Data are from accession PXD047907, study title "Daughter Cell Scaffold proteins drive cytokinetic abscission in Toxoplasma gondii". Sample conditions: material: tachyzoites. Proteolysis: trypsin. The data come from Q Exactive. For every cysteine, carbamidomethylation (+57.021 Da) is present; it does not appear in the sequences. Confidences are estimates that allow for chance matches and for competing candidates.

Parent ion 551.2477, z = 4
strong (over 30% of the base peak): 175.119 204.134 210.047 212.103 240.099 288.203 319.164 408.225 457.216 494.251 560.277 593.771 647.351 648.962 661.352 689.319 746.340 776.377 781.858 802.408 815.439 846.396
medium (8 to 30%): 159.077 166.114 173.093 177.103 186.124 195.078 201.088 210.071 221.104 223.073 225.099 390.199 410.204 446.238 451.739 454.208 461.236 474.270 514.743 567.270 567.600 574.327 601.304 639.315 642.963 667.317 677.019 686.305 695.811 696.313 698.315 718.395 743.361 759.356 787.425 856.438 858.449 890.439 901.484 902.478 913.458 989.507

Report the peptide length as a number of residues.
Residues: 22.

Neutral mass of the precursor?
In daltons, 2200.962, from (m/z − 1.00728) × 4.

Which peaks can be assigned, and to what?
m/z 204.134: y2
m/z 319.164: y3
m/z 390.199: y4
m/z 461.236: y5
m/z 574.327: y6
m/z 661.352: y7
m/z 776.377: y8
m/z 457.216: y9^2
m/z 514.743: y10^2
m/z 593.771: y12^2
m/z 695.811: y14^2
m/z 746.340: y15^2
m/z 781.858: y16^2
m/z 648.962: y20^3
m/z 186.124: y2-H2O
m/z 759.356: y8-NH3
m/z 240.099: b2-H2O
m/z 696.313: y14^2+i

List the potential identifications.
1. EQGTSHATGFSADHDSLAADGK (prob. 99%)

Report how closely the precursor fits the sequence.
Theoretical m/z = 551.2478, thus error = -0.2 ppm.

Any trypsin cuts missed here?
None were missed.

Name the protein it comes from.
5'-nucleotidase, C-terminal domain-containing protein (TGGT1_216810, S7ULY6), residues 350 to 371.